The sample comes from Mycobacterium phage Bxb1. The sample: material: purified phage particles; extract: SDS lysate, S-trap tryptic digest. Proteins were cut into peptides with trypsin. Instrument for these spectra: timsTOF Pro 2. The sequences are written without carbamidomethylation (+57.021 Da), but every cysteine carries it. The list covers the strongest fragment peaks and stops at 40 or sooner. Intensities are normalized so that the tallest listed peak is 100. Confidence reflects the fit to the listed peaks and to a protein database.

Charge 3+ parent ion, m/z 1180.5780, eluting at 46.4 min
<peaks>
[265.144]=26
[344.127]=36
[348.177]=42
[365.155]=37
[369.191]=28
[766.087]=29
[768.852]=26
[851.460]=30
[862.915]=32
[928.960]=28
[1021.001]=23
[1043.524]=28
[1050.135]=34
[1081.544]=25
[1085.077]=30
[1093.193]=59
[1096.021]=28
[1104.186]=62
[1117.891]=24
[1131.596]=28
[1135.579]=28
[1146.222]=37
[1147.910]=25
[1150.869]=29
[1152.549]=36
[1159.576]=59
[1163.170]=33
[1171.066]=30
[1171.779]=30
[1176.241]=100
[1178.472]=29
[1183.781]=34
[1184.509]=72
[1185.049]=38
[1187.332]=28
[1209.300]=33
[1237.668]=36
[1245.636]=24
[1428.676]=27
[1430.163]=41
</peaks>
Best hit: TKVATAIAM(+15.99)AFDNAALHGTNAPSAFQGYLDQSNK - 0.60
Marked peaks:
b21 2+ 1043.52
b23 2+ 1135.58
y22 2+ 1152.55
b24 2+ 1171.07